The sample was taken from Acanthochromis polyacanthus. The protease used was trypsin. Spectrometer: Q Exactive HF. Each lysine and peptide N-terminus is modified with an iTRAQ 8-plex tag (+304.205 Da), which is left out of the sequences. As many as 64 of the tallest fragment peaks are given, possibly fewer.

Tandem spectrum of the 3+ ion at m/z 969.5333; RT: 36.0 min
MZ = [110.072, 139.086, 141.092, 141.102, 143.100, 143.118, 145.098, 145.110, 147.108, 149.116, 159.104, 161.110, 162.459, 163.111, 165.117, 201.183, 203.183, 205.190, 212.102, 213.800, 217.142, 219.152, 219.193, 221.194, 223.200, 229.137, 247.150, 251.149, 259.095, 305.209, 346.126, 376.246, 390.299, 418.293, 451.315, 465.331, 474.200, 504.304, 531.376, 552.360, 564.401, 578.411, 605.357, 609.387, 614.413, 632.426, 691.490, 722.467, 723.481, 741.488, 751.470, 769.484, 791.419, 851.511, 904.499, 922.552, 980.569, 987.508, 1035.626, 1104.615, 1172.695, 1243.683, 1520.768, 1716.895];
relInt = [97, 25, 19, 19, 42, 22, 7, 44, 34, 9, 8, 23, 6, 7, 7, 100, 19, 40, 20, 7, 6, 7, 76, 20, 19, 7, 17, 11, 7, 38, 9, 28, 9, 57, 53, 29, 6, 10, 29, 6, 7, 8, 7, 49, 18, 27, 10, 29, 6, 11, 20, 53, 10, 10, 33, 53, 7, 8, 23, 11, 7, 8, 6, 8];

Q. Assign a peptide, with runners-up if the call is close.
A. AQTEGISISEEALTHLAEIGTK (99%)

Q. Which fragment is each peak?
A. 451.315 is y1; 552.360 is y2; 609.387 is y3; 722.467 is y4; 851.511 is y5; 922.552 is y6; 1035.626 is y7; 1172.695 is y8; 376.246 is b1; 504.304 is b2; 605.357 is b3; 791.419 is b5; 904.499 is b6; 1104.615 is b8; 1520.768 is b12; 1716.895 is b14-H2O; 110.072 is imm(H); 305.209 is intact tag

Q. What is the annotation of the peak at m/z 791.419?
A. The ion b5 gives the peak at m/z 791.419; it corresponds to the first 5 residues (AQTEG), charge 1+.